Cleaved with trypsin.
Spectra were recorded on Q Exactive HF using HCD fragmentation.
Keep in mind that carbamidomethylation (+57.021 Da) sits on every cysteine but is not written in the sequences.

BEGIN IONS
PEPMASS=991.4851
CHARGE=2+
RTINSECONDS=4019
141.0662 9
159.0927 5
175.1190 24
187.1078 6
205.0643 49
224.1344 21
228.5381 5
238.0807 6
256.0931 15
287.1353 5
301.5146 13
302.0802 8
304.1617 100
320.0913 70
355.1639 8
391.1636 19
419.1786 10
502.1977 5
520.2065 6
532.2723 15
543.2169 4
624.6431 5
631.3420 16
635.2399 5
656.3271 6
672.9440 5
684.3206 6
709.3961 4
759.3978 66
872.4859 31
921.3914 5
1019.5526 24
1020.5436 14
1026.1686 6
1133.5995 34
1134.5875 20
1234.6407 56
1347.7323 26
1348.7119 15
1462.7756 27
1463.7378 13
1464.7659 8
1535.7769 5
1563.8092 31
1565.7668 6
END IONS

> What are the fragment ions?
175.12 [y1], 304.16 [y2], 532.27 [y4], 631.34 [y5], 759.40 [y7], 872.49 [y8], 1019.55 [y9], 1133.60 [y10], 1234.64 [y11], 1347.73 [y12], 1563.81 [y14], 205.06 [b2], 320.09 [b3], 520.21 [b5], 635.24 [b6], 287.14 [y2-17], 141.07 [b2-64], 256.09 [b3-64], 302.08 [b3-18], 355.16 [b4-64], 502.20 [b5-18], 684.32 [b7-64]

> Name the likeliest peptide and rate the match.
M[Oxidation]GDVTDLTNFIGAVIDER
Confidence: high

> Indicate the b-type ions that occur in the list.
b2, b3, b5 and b6.

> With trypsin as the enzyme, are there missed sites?
Missed cleavages: none.

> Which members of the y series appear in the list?
y1, y2, y4, y5, y7, y8, y9, y10, y11, y12 and y14.

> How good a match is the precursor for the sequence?
Calculated m/z: 991.4804; error: +4.7 ppm.